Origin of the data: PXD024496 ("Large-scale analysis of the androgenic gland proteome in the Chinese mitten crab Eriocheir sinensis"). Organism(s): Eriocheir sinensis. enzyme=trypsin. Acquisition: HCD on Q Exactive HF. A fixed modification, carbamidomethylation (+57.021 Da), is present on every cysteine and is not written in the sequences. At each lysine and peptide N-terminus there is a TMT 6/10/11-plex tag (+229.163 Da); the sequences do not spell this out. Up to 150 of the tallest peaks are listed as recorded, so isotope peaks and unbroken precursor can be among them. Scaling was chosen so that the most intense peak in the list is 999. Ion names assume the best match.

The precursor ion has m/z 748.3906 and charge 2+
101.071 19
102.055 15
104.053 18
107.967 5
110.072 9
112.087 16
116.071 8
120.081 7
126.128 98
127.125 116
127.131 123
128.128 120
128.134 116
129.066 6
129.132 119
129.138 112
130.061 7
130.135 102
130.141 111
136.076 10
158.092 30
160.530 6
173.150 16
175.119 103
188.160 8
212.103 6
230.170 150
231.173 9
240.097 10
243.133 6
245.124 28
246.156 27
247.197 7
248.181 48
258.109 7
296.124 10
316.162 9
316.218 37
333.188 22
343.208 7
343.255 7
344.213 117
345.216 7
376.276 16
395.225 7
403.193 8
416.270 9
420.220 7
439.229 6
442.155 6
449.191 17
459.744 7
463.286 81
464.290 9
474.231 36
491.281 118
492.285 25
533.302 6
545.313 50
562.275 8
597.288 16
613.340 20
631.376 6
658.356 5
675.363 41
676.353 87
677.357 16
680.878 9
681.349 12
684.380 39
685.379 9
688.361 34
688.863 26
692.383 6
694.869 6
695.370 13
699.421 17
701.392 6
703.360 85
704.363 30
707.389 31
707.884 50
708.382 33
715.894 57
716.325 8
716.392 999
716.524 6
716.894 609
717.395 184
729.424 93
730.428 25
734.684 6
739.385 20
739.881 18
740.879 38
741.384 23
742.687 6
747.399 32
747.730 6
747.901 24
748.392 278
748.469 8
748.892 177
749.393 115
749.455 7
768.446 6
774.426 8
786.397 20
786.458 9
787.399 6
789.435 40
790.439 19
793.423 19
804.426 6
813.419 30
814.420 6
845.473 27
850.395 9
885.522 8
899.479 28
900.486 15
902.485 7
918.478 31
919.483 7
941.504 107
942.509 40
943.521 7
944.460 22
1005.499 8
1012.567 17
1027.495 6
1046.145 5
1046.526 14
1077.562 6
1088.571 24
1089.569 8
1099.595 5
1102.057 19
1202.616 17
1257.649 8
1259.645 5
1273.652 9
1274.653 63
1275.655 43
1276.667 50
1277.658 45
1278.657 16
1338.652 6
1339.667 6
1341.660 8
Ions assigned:
  175.119 y1 +R
  333.188 y3 +AS
  420.220 y4 +S
  533.302 y5 +L
  793.423 y7 +M(ox)I
  1005.499 y9 +PD
  344.213 b1 +N
  491.281 b2 +F
  703.360 b4 +PD
  850.395 b5 +M(ox)
  158.092 y1-NH3
  245.124 y2-NH3
  316.162 y3-NH3
  403.193 y4-NH3
  729.424 y7-CH4SO
  941.504 y9-CH4SO
  1088.571 y10-CH4SO
  786.397 b5-CH4SO
  899.479 b6-CH4SO
  1012.567 b7-CH4SO
  1099.595 b8-CH4SO
  316.218 a1
  463.286 a2
  675.363 a4
  716.392 precursor-CH4SO(2+)
  739.385 precursor-H2O(2+)
  748.392 precursor(2+)
  104.053 immonium M
  112.087 immonium R-NH3
  120.081 immonium F
  230.170 tag ion
  126.128 tag reporter
  127.125 tag reporter
  127.131 tag reporter
  128.128 tag reporter
  128.134 tag reporter
  129.132 tag reporter
  129.138 tag reporter
  130.135 tag reporter
  130.141 tag reporter
  231.173 tag ion isotope
  345.216 b1 isotope
  464.290 a2 isotope
  492.285 b2 isotope
  704.363 b4 isotope
  716.894 precursor-CH4SO(2+) isotope
  717.395 precursor-CH4SO(2+) 2nd isotope
  730.428 y7-CH4SO isotope
  739.881 precursor-H2O(2+) isotope
  748.892 precursor(2+) isotope
  749.393 precursor(2+) 2nd isotope
  787.399 b5-CH4SO isotope
  900.486 b6-CH4SO isotope
  942.509 y9-CH4SO isotope
  1089.569 y10-CH4SO isotope
Best candidate: NFPDM(ox)ILSASR (98%)
PTMs: oxidation on M5 | Chemical formula: C62[13C]4H107N16[15N]O20S | Calculated mass: 1494.7704 Da | Precursor error: -2.5 ppm | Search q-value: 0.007 | From protein: Small ribosomal subunit protein RACK1 (A0A0N9EIN2)